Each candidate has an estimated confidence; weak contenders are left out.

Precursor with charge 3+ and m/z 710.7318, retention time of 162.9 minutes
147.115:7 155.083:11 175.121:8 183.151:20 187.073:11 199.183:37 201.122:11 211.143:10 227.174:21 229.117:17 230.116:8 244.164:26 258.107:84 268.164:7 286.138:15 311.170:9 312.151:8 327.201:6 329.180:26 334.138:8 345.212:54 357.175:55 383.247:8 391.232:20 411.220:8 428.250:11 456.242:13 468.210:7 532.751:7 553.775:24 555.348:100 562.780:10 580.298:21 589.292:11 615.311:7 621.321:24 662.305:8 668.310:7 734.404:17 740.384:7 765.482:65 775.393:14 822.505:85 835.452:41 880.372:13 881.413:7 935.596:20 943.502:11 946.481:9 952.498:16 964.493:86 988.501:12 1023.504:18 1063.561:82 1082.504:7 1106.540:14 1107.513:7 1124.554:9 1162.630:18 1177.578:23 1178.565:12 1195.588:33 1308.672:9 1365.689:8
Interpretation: IIETADHTAATAIGPIPLPTK, highly likely, 90%
Theoretical neutral mass: 2129.1732 Da | Bonds covered: 8 of 20 | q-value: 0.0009 | Precursor neutral mass: 2129.174 Da | Order not fixed by the main ion series: E3-A10, P15-I16, P17-L18, P19-K21
Ion assignments: y(3) (345.212), y(5) (555.348), y(7) (765.482), y(7)^2 (383.247), y(8) (822.505), y(19)^2 (952.498), b(2) (227.174), b(10) (1023.504), b(11) (1124.554), b(11)^2 (562.780), b(12) (1195.588), b(13) (1308.672), b(14) (1365.689), y(3)-H2O (327.201), y(19)-H2O^2 (943.502), b(11)-H2O (1106.540), b(11)-H2O^2 (553.775), b(12)-H2O (1177.578), b(12)-H2O^2 (589.292), int PI (211.143), int IGP (268.164)

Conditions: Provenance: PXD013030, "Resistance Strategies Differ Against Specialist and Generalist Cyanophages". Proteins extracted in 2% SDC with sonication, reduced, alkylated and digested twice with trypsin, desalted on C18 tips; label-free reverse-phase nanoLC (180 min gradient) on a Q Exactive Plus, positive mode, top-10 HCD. Conditions of this sample: organism: Synechococcus; treatment: cyanophage infection. Enzymatic digestion was performed using trypsin. Precursor fragmentation: HCD.